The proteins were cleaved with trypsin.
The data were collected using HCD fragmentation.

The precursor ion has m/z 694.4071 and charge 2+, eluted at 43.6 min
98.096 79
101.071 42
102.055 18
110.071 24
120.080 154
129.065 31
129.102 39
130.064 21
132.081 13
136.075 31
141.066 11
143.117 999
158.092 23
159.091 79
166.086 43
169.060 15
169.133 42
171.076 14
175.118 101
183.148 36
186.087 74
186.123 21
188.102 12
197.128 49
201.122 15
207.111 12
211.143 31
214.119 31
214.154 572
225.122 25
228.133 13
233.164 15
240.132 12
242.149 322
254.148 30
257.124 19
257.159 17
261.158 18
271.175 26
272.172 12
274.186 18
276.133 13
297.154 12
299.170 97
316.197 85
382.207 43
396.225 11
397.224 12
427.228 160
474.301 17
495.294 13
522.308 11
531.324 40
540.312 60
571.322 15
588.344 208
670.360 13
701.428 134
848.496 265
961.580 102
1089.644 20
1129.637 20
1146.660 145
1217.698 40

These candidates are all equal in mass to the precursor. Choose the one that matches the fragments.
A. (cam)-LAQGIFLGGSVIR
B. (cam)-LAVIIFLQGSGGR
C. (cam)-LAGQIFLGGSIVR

(C)
b and y ions matched in the spectrum: 12 for A, 4 for B and 15 for C.

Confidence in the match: probable
Marked peaks: {"101.071": "imm Q", "120.080": "imm F", "129.065": "internal-AG", "143.117": "a1+", "158.092": "y1-NH3+", "175.118": "y1+", "186.087": "internal-GQ", "201.122": "internal-SI", "214.154": "a2+", "228.133": "internal-LGG", "233.164": "internal-IF-CO", "242.149": "b2+", "257.124": "internal-AGQ", "257.159": "y2-NH3+", "261.158": "internal-IF", "271.175": "a3+", "274.186": "y2+", "299.170": "b3+", "427.228": "b4+", "474.301": "y4+", "531.324": "y5+", "540.312": "b5+", "571.322": "y6-NH3+", "588.344": "y6+", "670.360": "b6-NH3+", "701.428": "y7+", "848.496": "y8+", "961.580": "y9+", "1089.644": "y10+", "1129.637": "y11-NH3+", "1146.660": "y11+", "1217.698": "y12+"}